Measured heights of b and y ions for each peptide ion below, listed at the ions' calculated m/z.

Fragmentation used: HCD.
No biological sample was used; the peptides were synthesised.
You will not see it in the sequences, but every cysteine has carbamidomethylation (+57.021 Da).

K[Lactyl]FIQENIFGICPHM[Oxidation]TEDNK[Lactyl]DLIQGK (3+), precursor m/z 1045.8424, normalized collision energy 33
147.113 60 y1
204.134 35 y2
332.193 51 y3
348.192 100 b2
445.277 25 y4
461.276 61 b3
558.361 21 y5
828.914 15 b13(2+)
1332.664 14 y11

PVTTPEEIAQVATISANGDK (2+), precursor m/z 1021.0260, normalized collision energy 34
147.113 26 y1
197.128 100 b2
262.140 12 y2
298.176 68 b3
319.161 49 y3
399.224 52 b4
754.362 19 b7
872.442 15 y17(2+)

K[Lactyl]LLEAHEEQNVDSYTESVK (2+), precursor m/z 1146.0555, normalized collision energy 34
147.113 100 y1
246.181 35 y2
314.207 92 b2
333.213 78 y3
427.292 68 b3
563.304 38 y5
632.812 34 b10(2+)
764.430 44 b6
813.399 60 y7
893.473 49 b7
928.426 45 y8
1022.515 40 b8
1264.617 30 b10

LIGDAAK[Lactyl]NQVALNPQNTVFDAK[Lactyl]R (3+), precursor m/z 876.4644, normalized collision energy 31
175.119 33 y1
227.175 30 b2
284.197 5 b3
354.687 1 y5(2+)
371.211 5 b7(2+)
375.235 11 y2
399.224 9 b4
446.272 46 y3
470.261 9 b5
492.261 29 b9(2+)
511.767 1 y8(2+)
541.298 9 b6
541.796 17 b10(2+)
561.299 35 y4
575.796 1 y9(2+)
577.314 7 b11(2+)
624.323 81 y10(2+)
633.856 1 b12(2+)
681.344 6 y11(2+)
708.367 100 y5
741.414 11 b7
807.436 48 y6
855.457 9 b8
860.455 2 b16(2+)
908.484 40 y7
983.516 29 b9
1022.527 75 y8
1079.566 1 y18(2+)
1082.584 20 b10
1091.561 2 b20(2+)
1150.585 17 y9
1153.621 21 b11
1227.137 1 b22(2+)
1247.638 89 y10
1266.705 13 b12
1361.681 17 y11
1380.748 5 b13
1474.765 4 y12
1545.802 3 y13
1605.859 1 b15

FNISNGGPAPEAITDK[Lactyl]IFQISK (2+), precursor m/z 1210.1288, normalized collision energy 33
147.113 9 y1
234.145 28 y2
262.119 100 b2
347.229 26 y3
375.203 15 b3
462.235 6 b4
475.287 18 y4
622.356 51 y5
633.299 5 b6
690.321 8 b7
735.440 20 y6
781.427 17 y13(2+)
858.410 6 b9
865.472 3 y15(2+)
922.494 5 y17(2+)
935.556 24 y7
1050.583 16 y8
1151.631 45 y9
1155.543 2 b12
1264.715 19 y10
1268.627 4 b13
1335.752 23 y11
1464.794 5 y12
1561.847 83 y13
1632.884 6 y14
1729.937 23 y15
1786.958 7 y16
1843.980 8 y17
1958.023 2 y18

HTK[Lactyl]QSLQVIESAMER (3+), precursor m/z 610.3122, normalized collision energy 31
175.119 28 y1
239.114 6 b2
284.148 7 b4(2+)
304.162 5 y2
327.664 13 b5(2+)
384.206 11 b6(2+)
418.203 3 y7(2+)
435.202 7 y3
439.230 9 b3
448.235 13 b7(2+)
497.769 9 b8(2+)
506.239 16 y4
567.289 10 b4
593.271 61 y5
654.321 25 b5
722.314 100 y6
763.388 7 b13(2+)
767.405 35 b6
835.398 61 y7
895.463 51 b7
934.466 42 y8
994.532 19 b8
1062.525 7 y9

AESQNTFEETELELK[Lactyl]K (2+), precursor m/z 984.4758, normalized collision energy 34
147.113 25 y1
201.087 73 b2
288.119 13 b3
347.229 100 y2
460.313 67 y3
530.221 14 b5
589.356 46 y4
702.440 32 y5
831.482 20 y6
932.530 43 y7
1061.573 44 y8
1190.615 53 y9
1337.683 55 y10
1438.731 34 y11
1552.774 22 y12

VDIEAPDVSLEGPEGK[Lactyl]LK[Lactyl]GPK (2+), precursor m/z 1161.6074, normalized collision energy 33
147.113 7 y1
215.103 19 b2
244.166 7 y2
301.187 33 y3
328.187 18 b3
457.229 16 b4
501.303 31 y4
528.266 9 b5
614.387 23 y5
814.503 3 y6
839.415 5 b8
871.525 27 y7
897.978 9 y16(2+)
1000.567 4 y8
1097.620 39 y9
1154.642 100 y10
1283.684 49 y11
1396.768 26 y12
1483.800 58 y13
1582.869 12 y14
1697.896 8 y15
1794.948 42 y16
1865.985 6 y17